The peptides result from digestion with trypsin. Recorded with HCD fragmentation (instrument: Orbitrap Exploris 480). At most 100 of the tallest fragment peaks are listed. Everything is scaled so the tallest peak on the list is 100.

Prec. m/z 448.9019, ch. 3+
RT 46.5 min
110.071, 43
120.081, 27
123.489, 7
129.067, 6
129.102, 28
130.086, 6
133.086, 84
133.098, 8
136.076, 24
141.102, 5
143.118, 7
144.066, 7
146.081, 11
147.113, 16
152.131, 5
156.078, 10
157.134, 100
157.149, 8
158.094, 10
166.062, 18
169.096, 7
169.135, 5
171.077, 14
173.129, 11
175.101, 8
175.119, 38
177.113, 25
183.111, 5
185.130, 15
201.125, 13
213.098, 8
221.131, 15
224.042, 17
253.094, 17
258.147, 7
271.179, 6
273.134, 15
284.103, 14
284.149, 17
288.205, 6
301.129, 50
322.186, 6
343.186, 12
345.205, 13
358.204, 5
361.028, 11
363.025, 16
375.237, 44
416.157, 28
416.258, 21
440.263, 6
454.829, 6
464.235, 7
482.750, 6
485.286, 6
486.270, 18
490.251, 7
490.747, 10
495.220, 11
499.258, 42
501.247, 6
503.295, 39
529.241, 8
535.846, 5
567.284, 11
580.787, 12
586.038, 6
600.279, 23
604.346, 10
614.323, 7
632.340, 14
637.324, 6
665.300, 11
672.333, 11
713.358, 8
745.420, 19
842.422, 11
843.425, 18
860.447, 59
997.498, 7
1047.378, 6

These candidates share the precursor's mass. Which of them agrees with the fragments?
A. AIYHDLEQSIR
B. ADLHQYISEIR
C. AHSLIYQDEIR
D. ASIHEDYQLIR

Option A: AIYHDLEQSIR. Count the b and y ions that match: 15 for A, 4 for B, 5 for C and 4 for D.

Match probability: 99%
Assignments:
  175.119 y1
  288.205 y2
  375.237 y3
  503.295 y4
  632.340 y5
  745.420 y6
  860.447 y7
  997.498 y8
  499.258 y8++
  580.787 y9++
  637.324 y10++
  185.130 b2
  600.279 b5
  713.358 b6
  529.241 b9++
  158.094 y1-NH3
  271.179 y2-NH3
  358.204 y3-NH3
  485.286 y4-H2O
  486.270 y4-NH3
  614.323 y5-H2O
  842.422 y7-H2O
  843.425 y7-NH3
  490.251 y8-H2O++
  490.747 y8-NH3++
  157.134 a2
  173.129 internal SI-CO
  183.111 internal SI-H2O
  201.125 internal SI
  253.094 internal HD
  273.134 internal YH-CO
  301.129 internal YH
  416.157 internal YHD
  495.220 internal HDLE
  110.071 imm(H)
  136.076 imm(Y)